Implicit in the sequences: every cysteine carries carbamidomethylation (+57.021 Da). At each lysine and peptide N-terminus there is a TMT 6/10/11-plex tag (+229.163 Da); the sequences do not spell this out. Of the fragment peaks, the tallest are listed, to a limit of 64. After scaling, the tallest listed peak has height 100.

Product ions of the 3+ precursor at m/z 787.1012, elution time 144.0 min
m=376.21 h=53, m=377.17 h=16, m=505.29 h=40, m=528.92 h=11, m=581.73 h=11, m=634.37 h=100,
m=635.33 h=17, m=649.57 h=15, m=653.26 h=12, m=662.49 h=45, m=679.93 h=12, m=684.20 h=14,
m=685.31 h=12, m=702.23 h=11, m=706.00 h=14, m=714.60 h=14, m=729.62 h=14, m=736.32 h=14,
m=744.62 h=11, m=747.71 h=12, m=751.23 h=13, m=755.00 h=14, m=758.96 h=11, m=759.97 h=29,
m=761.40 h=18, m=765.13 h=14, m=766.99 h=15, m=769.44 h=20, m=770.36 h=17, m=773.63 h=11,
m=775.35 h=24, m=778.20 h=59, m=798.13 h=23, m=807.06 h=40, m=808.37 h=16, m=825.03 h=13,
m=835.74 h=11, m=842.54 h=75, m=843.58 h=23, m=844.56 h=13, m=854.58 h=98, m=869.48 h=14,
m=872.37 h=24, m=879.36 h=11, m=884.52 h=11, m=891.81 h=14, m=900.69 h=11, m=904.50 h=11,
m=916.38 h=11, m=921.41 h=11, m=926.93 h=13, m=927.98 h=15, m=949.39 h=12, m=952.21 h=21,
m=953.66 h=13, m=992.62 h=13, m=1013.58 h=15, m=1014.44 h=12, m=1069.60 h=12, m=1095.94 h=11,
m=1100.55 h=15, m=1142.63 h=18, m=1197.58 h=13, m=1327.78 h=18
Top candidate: LLCLLPDNELDSLEEK
Confidence: 99%
Mods: only the fixed ones; Elemental formula: C98[13C]8H177N21[15N]2O34S; Protein's organism: Homo sapiens
Matched peaks:
| m/z | ion |
|---|---|
| 376.21 | y1 |
| 377.17 | y1 isotope |
| 505.29 | y2 |
| 634.37 | y3 |
| 635.33 | y3 isotope |
| 649.57 | b9++ |
| 653.26 | y9++ |
| 706.00 | b10++ |
| 798.13 | b12-H2O++ |
| 807.06 | b12++ |
| 842.54 | b5 |
| 843.58 | b5 isotope |
| 854.58 | b13-H2O++ |
| 872.37 | y13++ |
| 927.98 | b14++ |
| 949.39 | y6 |
| 992.62 | b15++ |

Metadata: The analysed material came from Homo sapiens. The digesting enzyme was trypsin. Fragmentation: CID; instrument: Orbitrap Fusion. Expect fragment mass errors of up to 0.5 m/z.